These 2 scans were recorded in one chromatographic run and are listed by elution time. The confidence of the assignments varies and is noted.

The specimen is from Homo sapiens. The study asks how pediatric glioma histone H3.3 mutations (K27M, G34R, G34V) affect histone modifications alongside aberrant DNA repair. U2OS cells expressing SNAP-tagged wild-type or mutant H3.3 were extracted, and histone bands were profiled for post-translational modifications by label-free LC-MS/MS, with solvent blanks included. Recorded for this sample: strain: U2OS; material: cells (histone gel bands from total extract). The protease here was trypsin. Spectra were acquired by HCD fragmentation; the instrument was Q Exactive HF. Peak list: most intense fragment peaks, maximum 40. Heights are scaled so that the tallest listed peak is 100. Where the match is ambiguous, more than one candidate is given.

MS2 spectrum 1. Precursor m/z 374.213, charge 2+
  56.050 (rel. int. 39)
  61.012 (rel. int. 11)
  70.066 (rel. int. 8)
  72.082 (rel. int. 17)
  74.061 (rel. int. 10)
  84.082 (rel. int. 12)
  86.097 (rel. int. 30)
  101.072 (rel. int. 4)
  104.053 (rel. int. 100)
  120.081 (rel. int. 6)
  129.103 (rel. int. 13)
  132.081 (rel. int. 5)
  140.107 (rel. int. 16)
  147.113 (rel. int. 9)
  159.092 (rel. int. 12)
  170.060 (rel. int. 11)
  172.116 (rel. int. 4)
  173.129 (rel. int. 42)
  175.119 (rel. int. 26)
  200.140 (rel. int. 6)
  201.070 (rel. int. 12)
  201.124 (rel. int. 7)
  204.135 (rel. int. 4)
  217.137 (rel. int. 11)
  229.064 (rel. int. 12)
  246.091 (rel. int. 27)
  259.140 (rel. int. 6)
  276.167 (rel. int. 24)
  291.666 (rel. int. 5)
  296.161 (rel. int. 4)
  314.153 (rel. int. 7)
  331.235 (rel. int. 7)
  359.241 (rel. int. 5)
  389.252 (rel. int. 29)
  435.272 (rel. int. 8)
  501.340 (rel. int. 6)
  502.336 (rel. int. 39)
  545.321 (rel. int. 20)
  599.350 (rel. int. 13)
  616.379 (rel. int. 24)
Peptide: unassigned
Neutral mass: 746.411 Da

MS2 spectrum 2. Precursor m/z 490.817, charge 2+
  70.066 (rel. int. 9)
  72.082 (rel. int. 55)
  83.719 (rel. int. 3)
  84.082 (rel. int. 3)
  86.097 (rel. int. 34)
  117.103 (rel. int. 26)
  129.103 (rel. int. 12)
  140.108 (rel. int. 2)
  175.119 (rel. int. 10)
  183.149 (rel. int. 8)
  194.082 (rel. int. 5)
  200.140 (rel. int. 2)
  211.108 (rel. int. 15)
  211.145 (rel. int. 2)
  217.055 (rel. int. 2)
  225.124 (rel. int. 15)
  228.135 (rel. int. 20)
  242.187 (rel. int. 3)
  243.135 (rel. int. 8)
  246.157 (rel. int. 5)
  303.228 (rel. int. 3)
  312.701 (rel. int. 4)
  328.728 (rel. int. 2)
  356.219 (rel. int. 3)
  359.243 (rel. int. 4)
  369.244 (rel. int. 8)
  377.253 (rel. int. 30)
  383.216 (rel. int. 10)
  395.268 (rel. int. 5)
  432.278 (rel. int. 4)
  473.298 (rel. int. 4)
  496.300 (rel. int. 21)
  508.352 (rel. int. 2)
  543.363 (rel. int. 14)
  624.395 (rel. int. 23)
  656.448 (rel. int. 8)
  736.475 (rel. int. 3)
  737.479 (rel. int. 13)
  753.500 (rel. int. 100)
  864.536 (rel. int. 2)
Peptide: unidentified
Neutral mass: 979.619 Da